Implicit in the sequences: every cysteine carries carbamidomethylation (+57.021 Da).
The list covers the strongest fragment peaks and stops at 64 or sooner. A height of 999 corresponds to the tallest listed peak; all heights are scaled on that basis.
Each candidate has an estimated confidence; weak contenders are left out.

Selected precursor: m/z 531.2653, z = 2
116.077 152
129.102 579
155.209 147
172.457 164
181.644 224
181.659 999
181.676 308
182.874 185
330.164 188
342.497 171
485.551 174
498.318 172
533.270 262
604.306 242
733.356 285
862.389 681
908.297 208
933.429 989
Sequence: KAEEAAESAR - high, 99%
Formula: C42H72N14O18
Calculated monoisotopic mass: 1060.5149 Da
Matched intensity: 40%
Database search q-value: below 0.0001
Protein: Conserved protein (Rv3269, P96874)
Taxon: Mycobacterium tuberculosis
Observed mass: 1060.516 Da
Fragment assignments:
533.270  y5
604.306  y6
733.356  y7
862.389  y8
933.429  y9

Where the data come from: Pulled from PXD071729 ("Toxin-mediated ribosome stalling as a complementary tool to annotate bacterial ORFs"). Organism: Mycobacterium tuberculosis H37Rv. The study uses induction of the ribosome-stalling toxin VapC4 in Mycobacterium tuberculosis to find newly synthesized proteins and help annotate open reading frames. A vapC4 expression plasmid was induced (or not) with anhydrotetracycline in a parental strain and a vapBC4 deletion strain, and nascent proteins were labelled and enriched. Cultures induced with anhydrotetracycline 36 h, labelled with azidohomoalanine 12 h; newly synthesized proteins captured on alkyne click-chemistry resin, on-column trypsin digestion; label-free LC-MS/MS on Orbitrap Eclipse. Digestion enzyme: trypsin. What were the spectra measured on? Orbitrap Eclipse.